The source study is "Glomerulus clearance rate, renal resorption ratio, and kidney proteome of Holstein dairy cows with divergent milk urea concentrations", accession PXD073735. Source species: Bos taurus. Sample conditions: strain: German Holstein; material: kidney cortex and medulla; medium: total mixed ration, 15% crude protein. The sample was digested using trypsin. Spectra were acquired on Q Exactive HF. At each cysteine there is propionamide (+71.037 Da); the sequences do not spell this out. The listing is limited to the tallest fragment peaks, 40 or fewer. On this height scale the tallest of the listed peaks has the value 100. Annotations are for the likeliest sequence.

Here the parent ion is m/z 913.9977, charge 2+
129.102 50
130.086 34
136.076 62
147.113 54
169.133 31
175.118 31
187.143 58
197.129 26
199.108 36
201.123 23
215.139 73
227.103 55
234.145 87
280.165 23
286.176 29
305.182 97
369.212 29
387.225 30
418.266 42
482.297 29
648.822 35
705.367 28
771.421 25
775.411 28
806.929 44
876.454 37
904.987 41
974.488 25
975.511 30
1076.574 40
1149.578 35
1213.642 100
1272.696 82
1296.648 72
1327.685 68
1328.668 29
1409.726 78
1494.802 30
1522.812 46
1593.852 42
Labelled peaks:
y1-H2O	129.102
y1-NH3	130.086
y1	147.113
a2	187.143
b2-H2O	197.129
SL internal	201.123
b2	215.139
y2	234.145
b3	286.176
y3	305.182
b4-H2O	369.212
b4	387.225
y4	418.266
b5-H2O	482.297
y14²⁺	771.421
y15²⁺	806.929
parent-H2O²⁺	904.987
b11	1149.578
y11	1213.642
b12	1296.648
y12	1327.685
b13	1409.726
b14	1522.812
b15	1593.852
Best match: TLATLNPESSLFIIASK with a sodium ion in place of a proton (+21.982 Da) (unlocalised) [0.90]
Measured neutral mass: 1825.981 Da